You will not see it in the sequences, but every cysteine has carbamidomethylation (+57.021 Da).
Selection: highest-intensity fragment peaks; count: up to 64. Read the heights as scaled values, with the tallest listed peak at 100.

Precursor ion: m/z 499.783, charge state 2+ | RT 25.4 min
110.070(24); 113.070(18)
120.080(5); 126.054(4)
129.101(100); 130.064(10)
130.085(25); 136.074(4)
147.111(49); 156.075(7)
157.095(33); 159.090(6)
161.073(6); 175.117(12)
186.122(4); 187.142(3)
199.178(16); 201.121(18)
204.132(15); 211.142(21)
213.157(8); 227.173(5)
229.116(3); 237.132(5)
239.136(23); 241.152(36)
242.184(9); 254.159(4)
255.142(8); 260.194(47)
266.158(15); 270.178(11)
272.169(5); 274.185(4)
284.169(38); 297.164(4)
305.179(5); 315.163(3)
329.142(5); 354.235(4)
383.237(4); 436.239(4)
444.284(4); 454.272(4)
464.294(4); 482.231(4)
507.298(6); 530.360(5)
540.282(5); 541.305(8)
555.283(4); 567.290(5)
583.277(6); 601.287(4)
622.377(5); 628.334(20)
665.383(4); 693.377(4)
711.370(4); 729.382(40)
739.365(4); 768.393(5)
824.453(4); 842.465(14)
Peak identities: 147.111 = y1, 284.169 = y2, 383.237 = y3, 454.272 = y4, 541.305 = y5, 628.334 = y6, 729.382 = y7, 842.465 = y8, 157.095 = b1, 270.178 = b2, 130.085 = y1-NH3, 266.158 = y2-H2O, 711.370 = y7-H2O, 824.453 = y8-H2O, 129.101 = a1, 242.184 = a2, 237.132 = int. VH, 110.070 = immonium H
Putative peptide: (carb)-LLTSSAVHK
Reliability: 99%
Molecular formula: C43H75N13O14; Theoretical neutral mass: 997.5556 Da; Matched intensity: 51%; Backbone bonds with an ion: 8 of 8; From protein: Ubiquitin carboxyl-terminal hydrolase 24 (USP24, Q9UPU5); Taxon: Homo sapiens; Precursor neutral mass: 997.551 Da

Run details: The specimen is from Homo sapiens. Protease for the digest: trypsin. The method of fragmentation was HCD.